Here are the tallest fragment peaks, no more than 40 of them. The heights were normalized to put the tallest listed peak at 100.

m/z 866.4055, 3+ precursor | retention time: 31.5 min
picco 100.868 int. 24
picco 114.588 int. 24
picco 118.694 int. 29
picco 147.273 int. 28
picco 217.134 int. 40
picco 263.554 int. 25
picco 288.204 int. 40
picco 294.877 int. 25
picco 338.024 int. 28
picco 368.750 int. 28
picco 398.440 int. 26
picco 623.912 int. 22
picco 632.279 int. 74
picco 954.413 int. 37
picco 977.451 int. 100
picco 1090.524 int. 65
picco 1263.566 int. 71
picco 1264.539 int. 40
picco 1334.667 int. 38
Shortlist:
1. FRQLMGEDIPFPEDGYQGNDIR	0.60
Precursor neutral mass: 2596.195 Da
Explained peaks: 288.204 y2+, 632.279 y11++, 977.451 b8+, 1090.524 b9+, 1263.566 y11+, 1334.667 b11+

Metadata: The specimen is from Eubacterium maltosivorans. Experimental condition: material: cells; medium: basal medium with 2.5 g/L peptone and 2.5 g/L yeast extract; treatment: carnitine; dose: 20 mM; time: late exponential phase. Protease for the digest: trypsin. Acquisition: HCD on Orbitrap Exploris 480.